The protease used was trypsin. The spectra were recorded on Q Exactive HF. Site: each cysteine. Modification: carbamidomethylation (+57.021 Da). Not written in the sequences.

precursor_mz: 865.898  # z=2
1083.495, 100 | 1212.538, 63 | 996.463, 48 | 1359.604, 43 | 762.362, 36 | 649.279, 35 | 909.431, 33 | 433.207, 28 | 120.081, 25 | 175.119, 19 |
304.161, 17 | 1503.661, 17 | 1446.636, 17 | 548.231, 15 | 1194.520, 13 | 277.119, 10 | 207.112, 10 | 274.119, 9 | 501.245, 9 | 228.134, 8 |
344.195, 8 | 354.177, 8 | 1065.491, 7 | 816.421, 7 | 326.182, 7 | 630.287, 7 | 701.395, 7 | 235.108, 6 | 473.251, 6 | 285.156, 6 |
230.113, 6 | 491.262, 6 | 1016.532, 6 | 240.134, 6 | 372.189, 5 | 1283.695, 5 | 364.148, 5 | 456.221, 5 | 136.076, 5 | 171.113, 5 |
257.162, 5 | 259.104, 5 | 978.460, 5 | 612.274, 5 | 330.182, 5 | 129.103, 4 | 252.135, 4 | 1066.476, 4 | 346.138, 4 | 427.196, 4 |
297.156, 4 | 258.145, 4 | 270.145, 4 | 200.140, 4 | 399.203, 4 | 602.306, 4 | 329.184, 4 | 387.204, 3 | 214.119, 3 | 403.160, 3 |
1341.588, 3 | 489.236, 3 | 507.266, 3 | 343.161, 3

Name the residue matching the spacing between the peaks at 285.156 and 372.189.
The gap amounts to 87.033; the matching residue is serine (S) at residue mass 87.032.

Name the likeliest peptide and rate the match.
GGLGSFESSFLTDEER (prob. 0.99)

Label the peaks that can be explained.
120.08 -> Imm-F | 171.11 -> GL internal | 175.12 -> y1 | 200.14 -> a3 | 207.11 -> SF-CO internal | 228.13 -> b3 | 235.11 -> SF internal | 240.13 -> LGS-H2O internal | 257.16 -> a4 | 258.15 -> LGS internal | 277.12 -> FE internal | 285.16 -> b4 | 304.16 -> y2 | 344.20 -> a5 | 346.14 -> SFE-H2O internal | 354.18 -> b5-H2O | 364.15 -> SFE internal | 372.19 -> b5 | 433.21 -> y3 | 501.25 -> b6-H2O | 548.23 -> y4 | 630.29 -> b7-H2O | 649.28 -> y5 | 762.36 -> y6 | 909.43 -> y7 | 978.46 -> y8-H2O | 996.46 -> y8 | 1065.49 -> y9-H2O | 1066.48 -> y9-NH3 | 1083.50 -> y9 | 1194.52 -> y10-H2O | 1212.54 -> y10 | 1341.59 -> y11-H2O | 1359.60 -> y11 | 1446.64 -> y12 | 1503.66 -> y13

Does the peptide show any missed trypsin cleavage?
None.